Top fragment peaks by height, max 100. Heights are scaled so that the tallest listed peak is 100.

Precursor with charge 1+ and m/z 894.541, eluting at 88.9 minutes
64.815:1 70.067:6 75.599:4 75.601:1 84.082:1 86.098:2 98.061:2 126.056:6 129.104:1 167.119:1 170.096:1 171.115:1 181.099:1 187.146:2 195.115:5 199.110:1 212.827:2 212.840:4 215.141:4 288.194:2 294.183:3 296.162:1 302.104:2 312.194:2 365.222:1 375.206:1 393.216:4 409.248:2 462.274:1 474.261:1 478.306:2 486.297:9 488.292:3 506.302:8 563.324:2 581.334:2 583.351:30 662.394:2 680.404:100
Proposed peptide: TIPPPTLGV (high, 98%)
Theoretical neutral mass: 893.5222 Da
Intensity explained: 85%
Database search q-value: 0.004
Taxon: Homo sapiens
Observed mass: 893.534 Da
Ions assigned: 288.194: y3; 486.297: y5; 583.351: y6; 680.404: y7; 215.141: b2; 312.194: b3; 409.248: b4; 506.302: b5; 662.394: y7-H2O; 488.292: b5-H2O; 187.146: a2; 478.306: a5; 167.119: internal PP-CO; 171.115: internal LG; 181.099: internal PT-H2O; 195.115: internal PP; 199.110: internal PT; 296.162: internal PPT; 393.216: internal PPPT; 563.324: internal PPPTLG; 70.067: P immonium; 86.098: L/I immonium

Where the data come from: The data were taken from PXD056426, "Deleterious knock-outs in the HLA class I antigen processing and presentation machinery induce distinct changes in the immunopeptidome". Sample from Homo sapiens. The sample: strain: HAP1; material: cultured cells; extract: HLA class I immunopeptides (W6/32 immunoprecipitation). Was there a digestion step? No, the peptides were measured without protease treatment. The fragmentation method was HCD, and the measurements were made on Q Exactive HF.